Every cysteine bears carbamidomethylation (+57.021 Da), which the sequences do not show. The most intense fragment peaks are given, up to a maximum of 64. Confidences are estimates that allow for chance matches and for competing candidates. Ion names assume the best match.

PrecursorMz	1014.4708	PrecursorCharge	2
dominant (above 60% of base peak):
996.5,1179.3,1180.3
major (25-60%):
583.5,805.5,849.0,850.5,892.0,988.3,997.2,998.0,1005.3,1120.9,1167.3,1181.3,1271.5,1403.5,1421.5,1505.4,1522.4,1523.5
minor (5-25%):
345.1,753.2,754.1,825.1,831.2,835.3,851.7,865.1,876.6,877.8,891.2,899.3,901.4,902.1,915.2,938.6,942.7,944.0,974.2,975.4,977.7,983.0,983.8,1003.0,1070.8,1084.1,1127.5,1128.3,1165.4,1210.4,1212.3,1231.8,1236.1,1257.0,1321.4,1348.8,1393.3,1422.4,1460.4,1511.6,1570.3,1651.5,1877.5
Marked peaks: 754.1 y6; 825.1 y7 +A; 1179.3 y11; 849.0 b8; 1421.5 b14; 1522.4 b15 +T; 831.2 b8-H2O; 1403.5 b14-H2O; 1505.4 b15-NH3; 1005.3 parent-H2O 2+; 1422.4 b14 isotope; 1523.5 b15 isotope
Proposed sequence: AQDTSFAQPSGLAFTPDM[Oxidation]K - fairly confident
Modified residues: oxidation on M18
Calculated monoisotopic mass: 2026.9306 Da
Error: -1.8 ppm
Explained intensity: 25%
Bond coverage: 5 of 18
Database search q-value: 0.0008
Source protein: Thioredoxin domain-containing protein (KP509_02G025300, A0A8T2VFE3)
Protein positions: 760-778
Protein's organism: Ceratopteris richardii
Neutral mass: 2026.927 Da
Order not fixed by the main ion series: A1-Q8, P9-L12, P16-K19

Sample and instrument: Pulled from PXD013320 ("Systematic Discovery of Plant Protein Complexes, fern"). The sample derives from Ceratopteris richardii. The sample: run type: fraction series; material: frond extract; extract: native extract, size exclusion chromatography. The proteins underwent trypsin digestion. Recorded on Orbitrap Fusion. Fragment masses are of low resolution, good to about 0.5 m/z.